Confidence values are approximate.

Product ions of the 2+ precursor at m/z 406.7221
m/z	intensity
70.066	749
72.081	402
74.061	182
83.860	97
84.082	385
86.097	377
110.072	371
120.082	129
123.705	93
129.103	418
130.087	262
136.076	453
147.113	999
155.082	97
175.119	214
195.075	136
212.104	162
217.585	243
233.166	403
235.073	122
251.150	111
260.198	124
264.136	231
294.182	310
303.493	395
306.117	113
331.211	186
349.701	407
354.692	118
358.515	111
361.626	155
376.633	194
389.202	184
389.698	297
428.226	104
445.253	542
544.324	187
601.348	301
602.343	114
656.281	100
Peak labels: {"175.119": "y1 +R", "331.211": "y3 +GV", "445.253": "y4 +N", "544.324": "y5 +V", "601.348": "y6 +G", "349.701": "y7²⁺ +P", "212.104": "b2 +NP", "428.226": "y4-NH3", "195.075": "b2-NH3", "70.066": "P immonium", "72.081": "V immonium"}
Proposed sequence: NPGVNGVR - 0.99
Chemical formula: C33H57N13O11 | Calculated monoisotopic mass: 811.4300 Da | Mass error: -0.5 ppm | Intensity explained: 32% | Backbone bonds with an ion: 6 of 7 | Species: Drosophila melanogaster

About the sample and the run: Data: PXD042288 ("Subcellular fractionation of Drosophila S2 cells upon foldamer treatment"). The sample was obtained from Drosophila melanogaster. The sample: material: cultured cells; medium: Schneider's Drosophila medium; time: 48 h. The proteins were cleaved with trypsin. Tandem mass spectra were obtained on Q Exactive HF by means of HCD fragmentation.